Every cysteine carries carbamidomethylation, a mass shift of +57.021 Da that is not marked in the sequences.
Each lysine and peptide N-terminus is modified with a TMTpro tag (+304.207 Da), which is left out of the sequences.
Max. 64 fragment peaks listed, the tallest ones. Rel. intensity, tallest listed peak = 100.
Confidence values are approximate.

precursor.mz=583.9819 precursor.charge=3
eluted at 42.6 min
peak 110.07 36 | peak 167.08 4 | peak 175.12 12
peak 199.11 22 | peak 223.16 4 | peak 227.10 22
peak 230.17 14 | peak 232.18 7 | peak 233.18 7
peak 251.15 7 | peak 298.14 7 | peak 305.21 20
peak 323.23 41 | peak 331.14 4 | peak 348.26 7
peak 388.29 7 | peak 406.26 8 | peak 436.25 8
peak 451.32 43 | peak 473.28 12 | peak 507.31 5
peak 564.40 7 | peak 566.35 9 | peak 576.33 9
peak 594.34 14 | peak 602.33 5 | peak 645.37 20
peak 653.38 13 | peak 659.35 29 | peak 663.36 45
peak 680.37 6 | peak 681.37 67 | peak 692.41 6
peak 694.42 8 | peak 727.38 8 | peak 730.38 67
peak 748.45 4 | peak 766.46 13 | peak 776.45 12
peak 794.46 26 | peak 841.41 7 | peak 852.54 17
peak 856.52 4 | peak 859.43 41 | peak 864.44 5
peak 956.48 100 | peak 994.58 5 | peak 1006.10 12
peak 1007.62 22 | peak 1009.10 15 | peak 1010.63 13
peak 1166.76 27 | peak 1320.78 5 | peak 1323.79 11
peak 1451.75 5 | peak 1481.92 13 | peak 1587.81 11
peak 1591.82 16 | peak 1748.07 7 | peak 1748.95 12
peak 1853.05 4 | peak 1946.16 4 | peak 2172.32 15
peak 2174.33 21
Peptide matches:
#1 TTSSIPEAGEGQIR (0.99)
Modifications: only the fixed ones | Elemental formula: C67[13C]7H125N19[15N]2O27 | Monoisotopic mass: 1748.9229 Da | Precursor mass error: +0.5 ppm | Explained intensity: 53% | Cleavages seen: 11 of 13 | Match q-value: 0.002 | Termini: one end was not made by the enzyme | Order not fixed by the main ion series: G11-I13
Annotation: y1 (175.12), y4 (473.28), y5 (602.33), y6 (659.35), y7 (730.38), y8 (859.43), y9 (956.48), b1 (406.26), b2 (507.31), b3 (594.34), b4 (681.37), b5 (794.46), y8-H2O (841.41), b3-H2O (576.33), b4-H2O (663.36), b5-H2O (776.45), a3 (566.35), a4 (653.38), a5 (766.46), internal PE-CO (199.11), internal PE (227.10), internal PEA (298.14), whole tag (305.21)

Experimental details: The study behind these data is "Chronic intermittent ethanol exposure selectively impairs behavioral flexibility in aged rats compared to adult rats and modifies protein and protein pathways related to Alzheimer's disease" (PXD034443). The sample analysed here came from Rattus norvegicus. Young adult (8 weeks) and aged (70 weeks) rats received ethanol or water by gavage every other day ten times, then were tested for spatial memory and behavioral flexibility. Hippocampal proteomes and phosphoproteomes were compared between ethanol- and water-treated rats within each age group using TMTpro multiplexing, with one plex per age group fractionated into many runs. The sample: material: hippocampus; time: aged (70 weeks old at start); tmt mix: ethanol gavage and water gavage rats; fraction: 13. The protease here was trypsin. Analysis was carried out on Q Exactive HF.